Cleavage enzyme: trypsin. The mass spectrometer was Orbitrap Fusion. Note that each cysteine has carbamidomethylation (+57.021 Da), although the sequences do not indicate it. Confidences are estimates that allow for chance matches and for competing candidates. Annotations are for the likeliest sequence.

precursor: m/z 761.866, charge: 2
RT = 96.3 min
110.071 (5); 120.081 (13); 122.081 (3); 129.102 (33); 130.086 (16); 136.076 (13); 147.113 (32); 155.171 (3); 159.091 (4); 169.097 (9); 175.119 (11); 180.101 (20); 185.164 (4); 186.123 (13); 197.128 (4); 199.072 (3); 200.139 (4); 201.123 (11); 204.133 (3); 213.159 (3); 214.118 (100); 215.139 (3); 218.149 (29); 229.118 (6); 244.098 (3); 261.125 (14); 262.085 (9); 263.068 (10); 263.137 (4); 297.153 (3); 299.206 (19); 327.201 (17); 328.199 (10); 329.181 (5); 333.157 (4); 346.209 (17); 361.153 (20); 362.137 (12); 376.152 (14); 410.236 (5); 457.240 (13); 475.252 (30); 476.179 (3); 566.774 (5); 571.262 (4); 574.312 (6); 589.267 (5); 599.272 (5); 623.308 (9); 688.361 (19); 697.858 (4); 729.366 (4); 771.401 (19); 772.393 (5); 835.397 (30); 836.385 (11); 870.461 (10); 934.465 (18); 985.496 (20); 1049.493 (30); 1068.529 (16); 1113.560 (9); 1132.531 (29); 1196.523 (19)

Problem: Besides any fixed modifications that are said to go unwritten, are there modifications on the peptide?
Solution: Yes. On the peptide: oxidation on M5 and oxidation on M8.

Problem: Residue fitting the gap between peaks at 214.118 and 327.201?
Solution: Gap 113.083: leucine or isoleucine (L/I), residue mass 113.084.

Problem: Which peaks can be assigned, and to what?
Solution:
mz,ion
147.11,y1 +K
218.15,y2 +A
346.21,y3 +Q
475.25,y4 +E
574.31,y5 +V
688.36,y6 +N
835.40,y7 +M(ox)
934.47,y8 +V
1049.49,y9 +D
1196.52,y10 +M(ox)
214.12,b3 +GGV
327.20,b4 +I
589.27,b6 +M(ox)D
129.10,y1-H2O
130.09,y1-NH3
200.14,y2-H2O
201.12,y2-NH3
328.20,y3-H2O
329.18,y3-NH3
457.24,y4-H2O
771.40,y7-CH4SO
870.46,y8-CH4SO
985.50,y9-CH4SO
1132.53,y10-CH4SO
410.24,b5-CH4SO
186.12,a3
299.21,a4
185.16,internal-VI-CO
213.16,internal-VI
229.12,internal-VE
261.13,internal-IM(ox)
262.09,internal-M(ox)N
263.07,internal-M(ox)D
361.15,internal-VM(ox)N
362.14,internal-M(ox)DV
376.15,internal-IM(ox)D
476.18,internal-DVM(ox)N

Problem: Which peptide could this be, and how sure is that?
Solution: GGVIM(ox)DVM(ox)NVEQAK
Chance of being right: 99%

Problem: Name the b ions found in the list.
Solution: b3, b4 and b6.

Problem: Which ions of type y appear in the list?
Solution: y1, y2, y3, y4, y5, y6, y7, y8, y9 and y10.

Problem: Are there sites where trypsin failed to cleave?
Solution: It has none.

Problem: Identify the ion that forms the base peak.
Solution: Ion b3 is the peak at m/z 214.118: the first 3 residues (GGV), charge 1+.